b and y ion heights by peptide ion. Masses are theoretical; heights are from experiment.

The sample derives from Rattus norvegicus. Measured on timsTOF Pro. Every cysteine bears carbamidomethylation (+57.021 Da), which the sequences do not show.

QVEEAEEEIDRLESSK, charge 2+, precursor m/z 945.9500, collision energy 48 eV
557.26	40	b5
563.30	18	y5
686.30	53	b6
719.40	50	y6
834.43	100	y7
947.52	40	y8
1076.56	27	y9
1172.50	47	b10
1334.64	8	y11
1405.68	31	y12
1570.72	27	b13
1663.77	37	y14

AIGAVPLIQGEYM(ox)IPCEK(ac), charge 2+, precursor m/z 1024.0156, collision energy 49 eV
242.15	19	b3
313.19	13	b4
318.17	13	y2
412.26	19	b5
478.20	11	y3
509.31	11	b6
575.25	100	y4
622.39	8	b7
688.33	7	y5
735.48	7	b8
835.37	7	y6
863.53	17	b9
920.56	3	b10
998.43	7	y7
1049.60	7	b11
1184.50	2	y9
1212.66	10	b12
1312.55	7	y10
1359.70	12	b13
1425.64	8	y11
1472.78	8	b14
1635.78	6	y13

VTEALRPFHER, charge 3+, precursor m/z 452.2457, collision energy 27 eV
304.16	7	y2
330.17	32	b3
421.23	35	y6^2
441.22	22	y3
513.29	55	y8^2
577.81	71	y9^2
628.33	100	y10^2
685.34	29	y5
914.51	17	b8

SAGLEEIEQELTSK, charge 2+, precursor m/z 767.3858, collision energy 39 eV
216.10	76	b3
234.14	86	y2
329.18	100	b4
335.19	89	y3
448.28	52	y4
458.22	72	b5
577.32	85	y5
587.27	81	b6
700.35	90	b7
705.38	57	y6
834.42	39	y7
947.50	54	y8
957.45	39	b9
1076.55	51	y9
1086.49	42	b10
1205.59	51	y10
1300.63	10	b12
1375.70	65	y12